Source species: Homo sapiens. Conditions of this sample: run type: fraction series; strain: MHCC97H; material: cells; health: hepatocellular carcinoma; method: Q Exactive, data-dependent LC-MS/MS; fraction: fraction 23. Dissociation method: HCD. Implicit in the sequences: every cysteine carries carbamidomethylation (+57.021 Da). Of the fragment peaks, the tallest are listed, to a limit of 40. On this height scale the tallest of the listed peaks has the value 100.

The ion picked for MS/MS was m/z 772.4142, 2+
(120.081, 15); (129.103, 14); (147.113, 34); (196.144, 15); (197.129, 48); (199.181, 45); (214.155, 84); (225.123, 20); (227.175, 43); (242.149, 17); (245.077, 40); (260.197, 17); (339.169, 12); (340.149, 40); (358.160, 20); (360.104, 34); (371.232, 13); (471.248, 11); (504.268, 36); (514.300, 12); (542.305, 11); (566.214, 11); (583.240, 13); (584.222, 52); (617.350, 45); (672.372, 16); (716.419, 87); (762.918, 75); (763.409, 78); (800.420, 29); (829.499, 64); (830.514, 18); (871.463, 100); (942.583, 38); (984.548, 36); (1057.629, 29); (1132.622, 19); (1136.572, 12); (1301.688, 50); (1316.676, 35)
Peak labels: 129.103 = y1-18, 147.113 = y1, 199.181 = int LL-28, 214.155 = a2, 225.123 = b2-17, 227.175 = int LL, 242.149 = b2, 245.077 = int DE, 260.197 = y2, 339.169 = b3-18, 340.149 = b3-17, 358.160 = int LDE, 360.104 = int DED, 371.232 = y3-18, 471.248 = int EDLL, 504.268 = y4, 583.240 = b5-18, 584.222 = b5-17, 617.350 = y5, 716.419 = y6, 762.918 = prec-18^2, 763.409 = prec-17^2, 829.499 = y7, 942.583 = y8, 1057.629 = y9, 1136.572 = b10-18, 1301.688 = y11
Putative peptide: QLDEDLLVLDELK isolated at M+1, probability 0.90
Protein's organism: Homo sapiens
Precursor neutral mass: 1542.814 Da (M+1 peak)
Residues the ladder does not order: Q1-L2, D3-E4, D10-E11